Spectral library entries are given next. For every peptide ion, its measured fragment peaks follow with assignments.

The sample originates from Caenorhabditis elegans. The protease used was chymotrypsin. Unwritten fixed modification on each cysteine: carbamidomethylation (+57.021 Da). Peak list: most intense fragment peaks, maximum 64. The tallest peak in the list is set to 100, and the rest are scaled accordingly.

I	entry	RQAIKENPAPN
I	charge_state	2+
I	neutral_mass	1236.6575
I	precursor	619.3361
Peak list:
230.114 [100] "y2+"
1008.561 [89] "b9+"
980.566 [79] "a9+"
840.470 [38] "b7+"
991.536 [27] "b9-NH3+"
469.290 [20] "b4+"
911.508 [17]
963.540 [16]
823.444 [16] "b7-NH3+"
726.428 [12] "b6+"
765.475 [11]
937.519 [10] "b8+"
866.487 [10]
597.385 [9] "b5+"
213.087 [9] "y2-NH3+"
441.294 [8] "a4+"
486.316 [7]
1220.643 [7]
812.476 [7] "a7+"
743.455 [7]
920.498 [6] "b8-NH3+"
708.417 [6] "b6-H2O+"
894.517 [6]
1077.620 [6] "a10+"
398.204 [4] "y4+"
169.098 [4] "int. PA"
356.205 [4] "b3+"
212.103 [4] "y2-H2O+"
540.279 [4]
141.103 [4] "int. PA-CO"
249.088 [3]
133.061 [3] "y1+"
797.465 [3]
495.779 [3] "b9-H2O++"
1105.615 [3] "b10+"
849.461 [3]
698.432 [3] "a6+"
694.438 [3]
668.422 [3]
221.093 [3]
795.449 [3]
752.444 [3]
909.529 [3] "a8+"
883.513 [2]
285.168 [2] "b2+"
301.151 [2] "y3+"
157.109 [2]
973.524 [2]
309.157 [2]
894.486 [2]
129.102 [2]
523.253 [2]
580.358 [2] "b5-NH3+"
115.087 [1]
769.470 [1]
328.210 [1] "a3+"
890.487 [1]
283.141 [1] "y3-H2O+"
481.781 [1]
838.492 [1]
381.179 [1] "y4-NH3+"
244.093 [1] "int. EN"
1034.576 [1]
266.114 [1]
Assignment confidence: confident, 99%

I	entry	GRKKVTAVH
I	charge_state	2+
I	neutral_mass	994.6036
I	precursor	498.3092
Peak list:
156.077 [100] "y1+"
840.542 [60] "b8+"
812.547 [55] "a8+"
741.472 [23] "b7+"
358.946 [19]
110.071 [15] "Imm-H"
713.479 [13] "a7+"
406.777 [11]
255.145 [10] "y2+"
977.601 [8]
475.307 [8]
197.103 [7] "b2-NH3+"
129.102 [6]
420.894 [5]
371.240 [5] "b7++"
466.795 [5]
652.425 [4] "b6-H2O+"
398.263 [3]
669.454 [3]
357.244 [3]
795.527 [3]
242.064 [2]
822.531 [2] "b8-H2O+"
551.380 [2] "b5-H2O+"
569.389 [2] "b5+"
724.449 [2] "b7-NH3+"
470.320 [2] "b4+"
858.552 [2]
697.450 [2]
342.225 [2] "b3+"
326.181 [2] "y3+"
726.791 [2]
432.274 [2]
453.296 [2] "b4-NH3+"
439.548 [2]
452.153 [2]
214.131 [2] "b2+"
166.061 [2]
196.378 [2]
322.017 [2]
180.490 [2]
172.107 [1]
149.482 [1]
135.929 [1]
111.181 [1]
119.420 [1]
122.402 [1]
117.783 [1]
121.241 [1]
121.809 [1]
116.267 [1]
Assignment confidence: confident, 99%

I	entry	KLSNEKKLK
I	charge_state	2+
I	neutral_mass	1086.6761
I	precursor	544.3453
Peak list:
129.102 [100] "y1-H2O+"
846.504 [82] "y7+"
959.588 [49] "y8+"
700.399 [40] "b6+"
941.578 [34] "b8+"
828.495 [27] "b7+"
147.112 [26] "y1+"
1069.674 [21]
260.197 [20] "y2+"
197.165 [19]
587.316 [16]
923.567 [15] "b8-H2O+"
242.186 [14] "b2+"
388.292 [14] "y3+"
516.387 [13] "y4+"
130.086 [13] "y1-NH3+"
813.483 [12]
682.388 [11] "b6-H2O+"
224.176 [9] "b2-H2O+"
240.134 [9] "int. EK-H2O"
572.305 [9] "b5+"
810.483 [7] "b7-H2O+"
331.125 [7] "int. SNE"
759.473 [7] "y6+"
370.281 [7] "y3-H2O+"
527.324 [7]
645.432 [6] "y5+"
555.278 [5] "b5-NH3+"
257.197 [5] "int. KK"
444.209 [5] "int. LSNE"
202.082 [4] "int. SN"
214.191 [4] "a2+"
718.408 [3]
795.472 [3]
424.183 [3]
244.093 [3] "int. NE"
258.145 [3] "int. EK"
569.305 [3]
459.219 [3] "int. SNEK"
426.235 [3] "b4-NH3+"
499.324 [3] "int. EKKL"
372.188 [2] "int. NEK"
665.363 [2]
554.295 [2] "b5-H2O+"
500.281 [2] "int. NEKK"
913.584 [2] "a8+"
171.113 [2]
672.406 [2] "a6+"
613.369 [2]
355.161 [2]
408.226 [2]
1051.657 [2]
441.210 [2]
314.098 [2]
831.496 [2]
457.296 [2]
793.454 [2]
552.277 [2]
987.511 [2]
537.270 [2]
685.387 [2]
459.285 [2]
717.424 [1]
448.783 [1]
Assignment confidence: confident, 99%

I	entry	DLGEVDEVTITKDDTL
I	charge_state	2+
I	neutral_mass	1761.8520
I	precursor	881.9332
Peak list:
201.124 [100] "a2+"
692.347 [81] "y6+"
229.119 [73] "b2+"
286.140 [70] "b3+"
415.183 [51] "b4+"
591.300 [48] "y5+"
906.479 [43] "y8+"
187.072 [41] "int. GE"
674.336 [39] "y6-H2O+"
230.150 [36] "int. TK"
344.146 [30] "int. EVD"
427.183 [27]
1249.617 [26] "y11+"
460.205 [26] "int. TKDD"
245.077 [23] "int. DE"
445.194 [20] "y4-H2O+"
805.431 [20] "y7+"
561.253 [16]
401.167 [15] "int. GEVD"
387.188 [15] "a4+"
1005.546 [14] "y9+"
573.289 [14] "y5-H2O+"
1348.685 [14] "y12+"
215.139 [13] "y2-H2O+"
514.252 [13] "b5+"
540.267 [12]
300.156 [12] "int. LGE"
758.322 [12] "b7+"
559.310 [11]
888.469 [11] "y8-H2O+"
1017.476 [11]
530.210 [11]
902.448 [11]
397.173 [11] "b4-H2O+"
345.178 [10] "int. TKD"
233.150 [10] "y2+"
1134.590 [10] "y10+"
775.384 [10]
543.242 [9]
656.326 [9]
1116.561 [9]
629.279 [9] "b6+"
183.113 [9]
326.135 [9] "int. EVD-H2O"
187.144 [8]
469.230 [8]
359.157 [8] "int. KDD"
442.195 [8]
302.099 [7]
328.151 [7]
730.327 [7] "a7+"
268.130 [7] "b3-H2O+"
383.157 [7]
215.103 [7] "int. VD"
316.187 [6] "int. TIT"
1231.606 [6] "y11-H2O+"
787.421 [6] "y7-H2O+"
330.167 [6] "y3-H2O+"
512.200 [6]
611.268 [6] "b6-H2O+"
312.156 [6]
1534.748 [6] "y14+"
217.082 [6] "int. DT"
332.110 [6] "int. DDT"
Assignment confidence: confident, 99%

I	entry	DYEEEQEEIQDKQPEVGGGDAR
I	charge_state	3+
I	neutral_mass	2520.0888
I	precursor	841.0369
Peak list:
857.412 [100] "y9+"
251.103 [75] "a2+"
246.156 [41] "y2+"
532.248 [26] "y6+"
631.317 [22] "y7+"
279.098 [19] "b2+"
241.082 [15]
985.470 [13] "y10+"
1113.563 [13] "y11+"
968.447 [12] "y10-NH3+"
1228.594 [11] "y12+"
369.141 [10] "int. EEQ-H2O"
1356.652 [10] "y13+"
760.361 [9] "y8+"
258.109 [9] "int. EQ"
408.141 [9] "b3+"
387.152 [8] "int. EEQ"
227.103 [8] "int. PE"
372.188 [6] "int. QDK"
498.184 [6]
1339.627 [6] "y13-NH3+"
1469.736 [6] "y14+"
240.098 [6] "int. EQ-H2O"
175.119 [5] "y1+"
354.177 [4]
244.130 [4] "int. DK"
537.184 [4] "b4+"
352.115 [4]
1598.776 [4] "y15+"
475.227 [4] "y5+"
231.098 [3]
516.194 [3] "int. EEEQ"
1338.641 [3] "y13-H2O+"
482.234 [3]
500.244 [3] "int. QDKQ"
613.331 [3]
199.108 [3] "int. PE-CO"
967.460 [3] "y10-H2O+"
244.093 [3] "int. QD"
233.092 [3]
612.265 [3]
993.466 [3]
627.228 [3]
871.417 [3]
742.359 [3]
293.114 [3] "int. YE"
645.239 [3]
326.171 [3] "int. PEV"
337.151 [3]
1211.566 [3] "y12-NH3+"
242.150 [3] "int. IQ"
982.451 [2]
1727.820 [2] "y16+"
206.081 [2]
853.408 [2]
519.173 [2] "b4-H2O+"
821.391 [2]
213.087 [2]
463.148 [2]
481.157 [2]
1257.565 [2]
191.082 [2]
261.088 [2] "b2-H2O+"
666.229 [2] "b5+"
Assignment confidence: confident, 99%